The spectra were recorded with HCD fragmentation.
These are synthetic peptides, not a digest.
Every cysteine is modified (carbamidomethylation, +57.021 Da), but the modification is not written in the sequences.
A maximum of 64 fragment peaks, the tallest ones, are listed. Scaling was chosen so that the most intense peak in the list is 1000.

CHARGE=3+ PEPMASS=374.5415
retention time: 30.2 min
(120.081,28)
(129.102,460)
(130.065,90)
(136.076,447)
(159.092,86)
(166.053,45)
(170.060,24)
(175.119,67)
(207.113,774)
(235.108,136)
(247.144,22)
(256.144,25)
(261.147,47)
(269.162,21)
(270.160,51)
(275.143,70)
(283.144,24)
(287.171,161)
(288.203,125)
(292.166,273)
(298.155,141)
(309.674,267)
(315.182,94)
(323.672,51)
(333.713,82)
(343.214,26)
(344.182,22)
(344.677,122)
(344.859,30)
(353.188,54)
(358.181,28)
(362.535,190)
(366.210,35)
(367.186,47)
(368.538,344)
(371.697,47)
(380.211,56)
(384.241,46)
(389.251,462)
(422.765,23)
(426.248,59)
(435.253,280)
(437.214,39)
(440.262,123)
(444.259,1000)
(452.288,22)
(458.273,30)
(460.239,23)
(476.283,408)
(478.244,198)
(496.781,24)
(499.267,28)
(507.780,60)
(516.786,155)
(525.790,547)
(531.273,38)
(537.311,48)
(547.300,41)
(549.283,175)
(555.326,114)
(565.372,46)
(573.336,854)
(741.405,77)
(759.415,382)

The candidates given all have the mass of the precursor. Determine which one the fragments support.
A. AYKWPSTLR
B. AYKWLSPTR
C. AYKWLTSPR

AYKWPSTLR, choice A.

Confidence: 99%
Peak labels:
mz,ion
175.12,y1+
288.20,y2+
389.25,y3+
476.28,y4+
573.34,y5+
287.17,y5++
759.42,y6+
380.21,y6++
444.26,y7++
525.79,y8++
235.11,b2+
549.28,b4+
275.14,b4++
323.67,b5++
367.19,b6++
458.27,y4-H2O+
555.33,y5-H2O+
741.41,y6-H2O+
371.70,y6-NH3++
435.25,y7-H2O++
516.79,y8-H2O++
531.27,b4-H2O+
358.18,b6-H2O++
207.11,a2+
368.54,precursor-H2O+++
292.17,internal YK
315.18,internal KW
478.24,internal YKW
499.27,internal KWPS
136.08,Y immonium
159.09,W immonium